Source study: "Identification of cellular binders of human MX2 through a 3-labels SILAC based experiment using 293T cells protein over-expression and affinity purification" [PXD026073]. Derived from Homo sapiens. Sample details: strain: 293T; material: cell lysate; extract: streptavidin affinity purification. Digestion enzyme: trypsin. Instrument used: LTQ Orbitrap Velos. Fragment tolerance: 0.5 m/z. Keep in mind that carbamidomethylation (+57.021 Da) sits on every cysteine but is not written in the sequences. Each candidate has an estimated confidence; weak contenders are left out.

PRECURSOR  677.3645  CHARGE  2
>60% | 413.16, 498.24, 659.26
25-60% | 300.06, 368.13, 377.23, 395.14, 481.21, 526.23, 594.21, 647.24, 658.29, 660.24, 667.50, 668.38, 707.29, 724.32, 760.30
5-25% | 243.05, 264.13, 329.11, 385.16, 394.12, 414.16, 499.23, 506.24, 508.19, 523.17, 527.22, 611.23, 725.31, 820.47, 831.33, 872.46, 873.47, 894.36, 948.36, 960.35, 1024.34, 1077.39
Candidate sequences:
1. LYEQILAENEK(+4.03)	0.99
Calculated mass: 1352.7126 Da
Share of listed intensity explained: 25%
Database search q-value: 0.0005
From protein: Protein phosphatase 1 regulatory subunit 12A (PPP1R12A, O14974)
Position in protein: 935-945
Observed mass: 1352.714 Da
Order not shown by the fragments: L1-Y2, N9-K11
Fragment assignments: 394.12: y3; 523.17: y4; 594.21: y5; 707.29: y6; 820.47: y7; 948.36: y8; 1077.39: y9; 647.24: b5; 760.30: b6; 831.33: b7; 960.35: b8; 506.24: a4 or y4-NH3; 668.38: parent-H2O^2+